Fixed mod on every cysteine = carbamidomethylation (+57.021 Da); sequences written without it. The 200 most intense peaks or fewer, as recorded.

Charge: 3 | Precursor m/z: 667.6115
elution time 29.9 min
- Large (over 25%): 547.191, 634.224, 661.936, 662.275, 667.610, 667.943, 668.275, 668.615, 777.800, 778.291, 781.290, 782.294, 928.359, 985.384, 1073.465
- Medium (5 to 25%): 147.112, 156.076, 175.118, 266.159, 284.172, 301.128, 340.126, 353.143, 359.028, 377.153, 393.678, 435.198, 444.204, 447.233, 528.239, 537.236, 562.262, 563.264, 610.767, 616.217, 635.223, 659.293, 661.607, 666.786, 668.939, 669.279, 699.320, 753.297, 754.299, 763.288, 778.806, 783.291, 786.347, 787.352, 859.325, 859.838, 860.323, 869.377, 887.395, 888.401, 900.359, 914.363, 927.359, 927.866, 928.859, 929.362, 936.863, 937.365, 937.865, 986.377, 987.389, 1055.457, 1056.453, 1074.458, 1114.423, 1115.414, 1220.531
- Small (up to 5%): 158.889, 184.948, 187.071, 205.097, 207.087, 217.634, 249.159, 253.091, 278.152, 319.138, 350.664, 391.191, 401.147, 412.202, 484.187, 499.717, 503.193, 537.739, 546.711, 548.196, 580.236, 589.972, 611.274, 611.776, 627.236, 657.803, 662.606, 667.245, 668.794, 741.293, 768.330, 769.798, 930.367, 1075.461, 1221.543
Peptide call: CRDDSFFGETSHN[Deamidated]YHK (very strong, 99%)
Modifications: deamidation on N13
Mass error: +0.4 ppm
Matched intensity: 77%
Bond coverage: 12 of 15
Protein match: Matrin-3 (MATR3, P43243)
Protein positions: 230-245
Order not shown by the fragments: C1-D4
Assignments:
* 147.112 = y1
* 284.172 = y2
* 447.233 = y3
* 562.262 = y4
* 699.320 = y5
* 786.347 = y6
* 393.678 = y6 2+
* 887.395 = y7
* 444.204 = y7 2+
* 1073.465 = y9
* 537.236 = y9 2+
* 1220.531 = y10
* 610.767 = y10 2+
* 547.191 = b4
* 634.224 = b5
* 781.290 = b6
* 928.359 = b7
* 985.384 = b8
* 1114.423 = b9
* 777.800 = b13 2+
* 859.325 = b14 2+
* 927.866 = b15 2+
* 266.159 = y2-H2O
* 869.377 = y7-H2O
* 435.198 = y7-H2O 2+
* 499.717 = y8-H2O 2+
* 1055.457 = y9-H2O
* 616.217 = b5-H2O
* 763.288 = b6-H2O
* 484.187 = b8-H2O 2+
* 753.297 = a6
* 900.359 = a7
* 661.607 = prec-H2O 3+
* 667.610 = prec 3+
* 187.071 = int. GE
* 205.097 = int. FG
* 253.091 = int. HN[Deamidated]
* 301.128 = int. YH
* 340.126 = int. SHN[Deamidated]
* 537.739 = y9 2+ isotope
* 548.196 = b4 isotope
* 563.264 = y4 isotope
* 611.274 = y10 2+ isotope
* 611.776 = y10 2+ 2nd isotope
* 635.223 = b5 isotope
* 661.936 = prec-H2O 3+ isotope
* 662.275 = prec-H2O 3+ 2nd isotope
* 662.606 = prec-H2O 3+ 3rd isotope
* 667.943 = prec 3+ isotope
* 668.275 = prec 3+ 2nd isotope
* 668.615 = prec 3+ 3rd isotope
* 754.299 = a6 isotope
* 782.294 = b6 isotope
* 783.291 = b6 2nd isotope
* 787.352 = y6 isotope
* 888.401 = y7 isotope
* 929.362 = b7 isotope
* 930.367 = b7 2nd isotope
* 1056.453 = y9-H2O isotope
* 1221.543 = y10 isotope

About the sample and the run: Sample species: Homo sapiens. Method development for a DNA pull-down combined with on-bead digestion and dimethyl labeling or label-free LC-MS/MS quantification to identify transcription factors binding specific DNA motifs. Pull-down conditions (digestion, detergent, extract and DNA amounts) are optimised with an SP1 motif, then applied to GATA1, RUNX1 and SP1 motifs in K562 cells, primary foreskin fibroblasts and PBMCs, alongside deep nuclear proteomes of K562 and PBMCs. Recorded for this sample: strain: K562; treatment: none (nuclear proteome); extract: nuclear extract, FASP digest; method: label-free, SAX fractionation; fraction: SAX pH 5. Protease used: trypsin. Tandem mass spectra were obtained by HCD.